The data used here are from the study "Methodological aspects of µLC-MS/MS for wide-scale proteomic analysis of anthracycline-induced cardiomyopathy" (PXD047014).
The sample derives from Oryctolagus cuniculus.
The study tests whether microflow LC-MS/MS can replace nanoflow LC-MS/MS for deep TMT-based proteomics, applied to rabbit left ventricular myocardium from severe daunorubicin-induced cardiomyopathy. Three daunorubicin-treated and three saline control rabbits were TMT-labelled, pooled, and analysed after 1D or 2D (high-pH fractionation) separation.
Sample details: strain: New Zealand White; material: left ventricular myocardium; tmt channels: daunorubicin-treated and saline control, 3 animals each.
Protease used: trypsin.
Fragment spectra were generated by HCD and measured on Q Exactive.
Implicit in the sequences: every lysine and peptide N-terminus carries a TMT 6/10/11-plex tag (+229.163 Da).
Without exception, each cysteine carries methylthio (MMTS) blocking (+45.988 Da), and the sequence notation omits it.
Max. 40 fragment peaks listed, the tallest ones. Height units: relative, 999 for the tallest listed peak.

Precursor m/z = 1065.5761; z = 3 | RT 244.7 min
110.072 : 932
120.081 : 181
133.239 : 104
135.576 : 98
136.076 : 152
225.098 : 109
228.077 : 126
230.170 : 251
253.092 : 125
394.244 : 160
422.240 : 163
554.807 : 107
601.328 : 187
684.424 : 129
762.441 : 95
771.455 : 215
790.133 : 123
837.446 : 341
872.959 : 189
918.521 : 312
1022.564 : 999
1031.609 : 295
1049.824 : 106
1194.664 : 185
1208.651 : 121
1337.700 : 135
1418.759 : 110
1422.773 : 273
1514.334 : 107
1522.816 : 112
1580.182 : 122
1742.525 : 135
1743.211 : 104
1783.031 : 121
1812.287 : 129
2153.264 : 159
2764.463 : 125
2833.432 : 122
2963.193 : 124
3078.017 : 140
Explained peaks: y5 601.328 | y9 1022.564 | y11 1208.651 | y12 1337.700 | b4 684.424 | b5 771.455 | b6 918.521 | b7 1031.609 | b8 1194.664 | b10 1422.773 | b12^2 837.446 | b13^2 872.959 | int(DH-CO) 225.098 | int(DH) 253.092 | int(PPNL) 422.240 | imm(H) 110.072 | imm(F) 120.081 | imm(Y) 136.076 | intact tag 230.170
Peptide call: LNNLSFLYLDHNALESVPPNLPESLR
Assignment confidence: 90%
Mods: only the fixed ones
Mass error: +2.8 ppm
Explained intensity: 68%
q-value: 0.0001
Protein: Mimecan (OGN, Q8MJF1)
Taxon: Oryctolagus cuniculus
Neutral mass: 3193.706 Da
Order taken from the database: L1-L4, L9-D10, H11-N12, S16-V17, P18-L21, P22-R26